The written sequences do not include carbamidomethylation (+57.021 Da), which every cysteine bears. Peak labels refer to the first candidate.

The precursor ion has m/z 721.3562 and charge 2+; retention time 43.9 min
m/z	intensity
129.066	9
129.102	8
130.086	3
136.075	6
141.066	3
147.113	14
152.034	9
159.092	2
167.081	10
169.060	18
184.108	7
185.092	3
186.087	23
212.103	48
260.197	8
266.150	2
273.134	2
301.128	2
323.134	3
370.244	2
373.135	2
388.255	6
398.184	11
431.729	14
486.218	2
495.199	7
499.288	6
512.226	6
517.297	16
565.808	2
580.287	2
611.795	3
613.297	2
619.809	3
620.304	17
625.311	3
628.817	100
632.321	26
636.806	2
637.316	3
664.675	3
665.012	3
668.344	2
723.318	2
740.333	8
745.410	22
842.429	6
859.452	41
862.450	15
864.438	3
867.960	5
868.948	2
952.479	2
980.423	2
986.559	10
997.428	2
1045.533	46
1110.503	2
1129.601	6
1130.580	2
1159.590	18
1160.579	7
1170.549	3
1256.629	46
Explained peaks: 129.102 is y1-H2O, 130.086 is y1-NH3, 147.113 is y1, 159.092 is W immonium, 169.060 is b2-NH3, 184.108 is internal PN-CO, 186.087 is b2, 212.103 is internal PN, 260.197 is y2, 273.134 is internal NW-CO, 301.128 is internal NW, 370.244 is y3-H2O, 373.135 is internal DEQ, 388.255 is y3, 398.184 is internal PNW, 486.218 is internal LDEQ, 499.288 is y4-H2O, 512.226 is internal PNWN, 517.297 is y4, 580.287 is y9²⁺, 619.809 is y10-H2O²⁺, 620.304 is y10-NH3²⁺, 625.311 is internal PNWNL, 628.817 is y10²⁺, 632.321 is y5, 740.333 is internal PNWNLD, 745.410 is y6, 842.429 is y7-NH3, 859.452 is y7, 1045.533 is y8, 1256.629 is y10
Suggested sequence: GQPNWNLDEQLK
ID confidence: 0.99
Not ruled out: none in contention
Chemical formula: C63H96N18O21
Calculated mass: 1440.6997 Da
Backbone bonds with an ion: 10 of 11
From protein: AT-rich interactive domain-containing protein 3B (ARID3B, Q8IVW6)
Protein positions: 172-183
Taxon: Homo sapiens
Order taken from the database: G1-Q2

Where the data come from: The sample is from Homo sapiens. These are HCD spectra.